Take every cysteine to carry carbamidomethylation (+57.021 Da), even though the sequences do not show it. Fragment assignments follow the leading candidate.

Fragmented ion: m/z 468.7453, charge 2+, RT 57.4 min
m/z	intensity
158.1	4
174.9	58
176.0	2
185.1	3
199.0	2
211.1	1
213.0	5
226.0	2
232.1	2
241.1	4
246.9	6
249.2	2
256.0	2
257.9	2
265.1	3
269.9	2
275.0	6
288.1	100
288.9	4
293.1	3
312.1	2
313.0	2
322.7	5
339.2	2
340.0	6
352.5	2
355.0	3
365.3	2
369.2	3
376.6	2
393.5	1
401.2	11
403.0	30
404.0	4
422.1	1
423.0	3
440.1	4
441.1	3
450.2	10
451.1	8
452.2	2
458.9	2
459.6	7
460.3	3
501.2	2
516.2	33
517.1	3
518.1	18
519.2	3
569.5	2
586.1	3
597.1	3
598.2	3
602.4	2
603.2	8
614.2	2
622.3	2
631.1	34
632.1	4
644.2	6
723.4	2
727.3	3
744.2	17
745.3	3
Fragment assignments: y1 +R (174.9), y2 +I (288.1), y3 +I (401.2), y4 +D (516.2), y5 +Q (644.2), b2 +EY (293.1), y1-NH3 (158.1), b2-H2O (275.0), b3-H2O (403.0), b4-H2O (518.1), b5-H2O (631.1), b6-H2O (744.2), a2 (265.1), y4 M+1 (517.1), b4-H2O M+1 (519.2)
Candidate: EYQDIIR [near certain]
Molecular formula: C41H65N11O14 | Monoisotopic mass: 935.4712 Da | Matched intensity: 68% | Cleavages seen: 5 of 6 | Measured neutral mass: 935.476 Da | Order not shown by the fragments: E1-Y2

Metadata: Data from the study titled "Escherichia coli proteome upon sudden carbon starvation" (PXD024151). The sample was prepared from Escherichia coli. Proteins were proteolysed with trypsin. Instrument used: LTQ Orbitrap Elite. Fragmentation used: CID. Fragment tolerance: 0.5 m/z.